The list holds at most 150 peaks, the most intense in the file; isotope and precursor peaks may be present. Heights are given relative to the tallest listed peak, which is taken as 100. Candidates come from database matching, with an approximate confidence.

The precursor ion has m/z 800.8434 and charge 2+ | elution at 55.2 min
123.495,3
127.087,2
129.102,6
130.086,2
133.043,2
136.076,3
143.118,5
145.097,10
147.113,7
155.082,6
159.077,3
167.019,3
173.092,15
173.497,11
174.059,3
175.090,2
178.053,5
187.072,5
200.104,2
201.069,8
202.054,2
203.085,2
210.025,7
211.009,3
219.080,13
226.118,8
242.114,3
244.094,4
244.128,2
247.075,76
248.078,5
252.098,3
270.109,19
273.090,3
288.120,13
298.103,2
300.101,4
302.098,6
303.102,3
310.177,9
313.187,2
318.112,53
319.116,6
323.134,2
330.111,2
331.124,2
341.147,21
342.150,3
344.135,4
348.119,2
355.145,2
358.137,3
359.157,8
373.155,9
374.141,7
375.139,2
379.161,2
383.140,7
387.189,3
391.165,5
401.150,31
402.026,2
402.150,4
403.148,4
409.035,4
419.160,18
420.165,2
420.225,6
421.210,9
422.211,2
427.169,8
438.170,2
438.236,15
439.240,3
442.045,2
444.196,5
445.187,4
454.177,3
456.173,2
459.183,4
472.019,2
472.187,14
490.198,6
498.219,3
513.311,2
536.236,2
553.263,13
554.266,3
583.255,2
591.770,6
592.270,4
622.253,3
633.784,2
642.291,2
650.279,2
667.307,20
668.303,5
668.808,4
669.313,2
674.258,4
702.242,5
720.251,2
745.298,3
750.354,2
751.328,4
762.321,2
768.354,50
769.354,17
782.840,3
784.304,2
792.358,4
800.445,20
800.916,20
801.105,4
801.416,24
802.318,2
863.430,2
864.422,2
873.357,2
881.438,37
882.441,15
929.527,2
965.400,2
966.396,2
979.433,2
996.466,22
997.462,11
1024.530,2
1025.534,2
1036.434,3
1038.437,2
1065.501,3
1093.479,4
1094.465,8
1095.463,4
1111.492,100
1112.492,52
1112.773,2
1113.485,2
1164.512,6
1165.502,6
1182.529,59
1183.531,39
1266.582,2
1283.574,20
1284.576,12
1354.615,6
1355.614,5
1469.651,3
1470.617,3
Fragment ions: 1111.492: y9 | 247.075: b2 | 1182.529: y10 | 318.112: b3 | 1112.492: y9 13C | 768.354: y6 | 1183.531: y10 13C | 881.438: y7 | 401.150: b4-H2O | 996.466: y8 | 667.307: y5 | 1283.574: y11 | 270.109: int(DAT-H2O) | 419.160: b4 | 769.354: y6 13C | 173.092: int(AT) | 882.441: y7 13C | 438.236: y3 | 472.187: b5-H2O | 553.263: y4 | 219.080: a2 | 288.120: int(DAT) | 1284.576: y11 13C | 997.462: y8 13C | 145.097: int(AT-CO) | 421.210: y3-NH3 | 310.177: y2 | 226.118: int(ATA-H2O) | 359.157: int(DATA) | 1094.465: y9-NH3 | 147.113: y1 | 1165.502: y10-NH3 | 1354.615: y12 | 155.082: int(AT-H2O) | 591.770: y10(2+) | 490.198: b5 | 319.116: b3 13C | 129.102: y1-H2O | 1164.512: y10-H2O | 302.098: int(AN(+0.98)D) | 420.225: y3-H2O | 248.078: b2 13C | 391.165: a4 | 1355.614: y12 13C | 187.072: int(DA) | 702.242: b7-H2O | 403.148: int(TAN(+0.98)D) | 402.150: b4-H2O 13C | 751.328: y6-NH3 | 1095.463: y9-NH3 13C | 459.183: int(TNDQ) | 300.101: b3-H2O | 592.270: y10(2+) 13C | 1093.479: y9-H2O | 244.094: int(DQ) | 554.266: y4 13C | 1469.651: y13 | 358.137: int(NDQ) | 439.240: y3 13C | 159.077: int(DA-CO) | 136.076: Imm-Y | 130.086: y1-NH3 | 650.279: y5-NH3 | 642.291: y11(2+) | 979.433: y8-NH3 | 420.165: b4 13C | 331.124: int(TND) | 720.251: b7 | 633.784: y11-NH3(2+) | 536.236: y4-NH3 | 244.128: int(ATA) | 422.211: y3-NH3 13C | 583.255: y10-NH3(2+) | 863.430: y7-H2O
Candidate: MDATAN(+0.98)DITNDQYK
Confidence: confident, 99%
Could also be: none close
Molecular formula: C65H101N17O28S; Theoretical neutral mass: 1599.6723 Da; Precursor error: -0.0 ppm; Bond coverage: 13 of 13; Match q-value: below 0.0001; From protein: Protein disulfide-isomerase A4 (Pdia4, P08003); Measured neutral mass: 1599.672 Da

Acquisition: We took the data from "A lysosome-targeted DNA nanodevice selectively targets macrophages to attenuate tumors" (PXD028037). The biological source of the sample is Mus musculus. Enzymatic digestion was performed using trypsin. Note that the data were acquired on Orbitrap Fusion Lumos with HCD fragmentation.